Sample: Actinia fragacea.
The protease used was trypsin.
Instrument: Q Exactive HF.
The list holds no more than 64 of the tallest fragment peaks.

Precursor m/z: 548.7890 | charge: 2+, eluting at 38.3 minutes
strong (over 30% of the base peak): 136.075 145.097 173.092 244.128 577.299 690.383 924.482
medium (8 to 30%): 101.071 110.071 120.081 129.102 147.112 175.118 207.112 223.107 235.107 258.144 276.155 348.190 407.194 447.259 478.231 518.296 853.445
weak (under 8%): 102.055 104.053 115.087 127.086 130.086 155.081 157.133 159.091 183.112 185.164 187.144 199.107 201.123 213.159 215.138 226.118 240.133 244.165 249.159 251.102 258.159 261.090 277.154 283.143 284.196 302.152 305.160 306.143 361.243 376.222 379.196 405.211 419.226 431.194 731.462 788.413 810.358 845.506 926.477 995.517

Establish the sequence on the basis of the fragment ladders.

The precursor has m/z 548.7890 and charge 2+, which gives a neutral mass of 1095.563 Da.

y-ion series, C-terminus onward, starting at 19.018 (water plus a proton):
y1 147.112: +128.094 = K
y2 276.155: +129.043 = E
y4 478.231: +202.076 = a gap that could be A + M, or D + S, or T + T
y5 577.299: +99.068 = V
y7 853.445: +276.146 = a gap that could be L/I + Y
y8 924.482: +71.037 = A
y9 995.517: +71.035 = A
Remainder from the last y ion to MH+: 101.05 = T

Reading the b ions from the N-terminus, with a proton (1.007) as the start:
b2 173.092: +172.085 = a gap that could be A + T
b3 244.128: +71.036 = A
b4 407.194: +163.066 = Y
b(n) 690.383: +283.189 = a gap of unknown composition
From the final b ion to the whole peptide (MH+ minus water): 388.18 = a gap of unknown composition

Across the two ladders, b 407.194 to the complement of y 577.299: 113.09 = L/I
Across the two ladders, b 690.383 to the complement of y 478.231: 71.04 = A
Across the two ladders, b 690.383 to the complement of y 276.155: 131.04 = M

The matching sequence is TAAYIVAMEK, which has a calculated mass of 1095.563 Da. Note that the steps do not separate L from I.

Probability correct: 0.99
Peak identities: 102.055 (immonium E) | 104.053 (immonium M) | 129.102 (y1-H2O) | 130.086 (y1-NH3) | 136.075 (immonium Y) | 145.097 (a2) | 147.112 (y1) | 155.081 (b2-H2O) | 173.092 (b2) | 185.164 (int. IV-CO) | 207.112 (int. AY-CO) | 213.159 (int. IV) | 226.118 (b3-H2O) | 235.107 (int. AY) | 244.128 (b3) | 249.159 (int. YI-CO) | 258.144 (y2-H2O) | 261.090 (int. ME) | 276.155 (y2) | 277.154 (int. YI) | 284.196 (int. IVA) | 302.152 (int. VAM) | 306.143 (int. AAY) | 348.190 (int. AYI) | 376.222 (int. YIV) | 379.196 (a4) | 407.194 (b4) | 419.226 (int. AAYI) | 431.194 (int. VAME) | 447.259 (int. AYIV) | 478.231 (y4) | 577.299 (y5) | 690.383 (b7) | 853.445 (y7) | 924.482 (y8) | 995.517 (y9)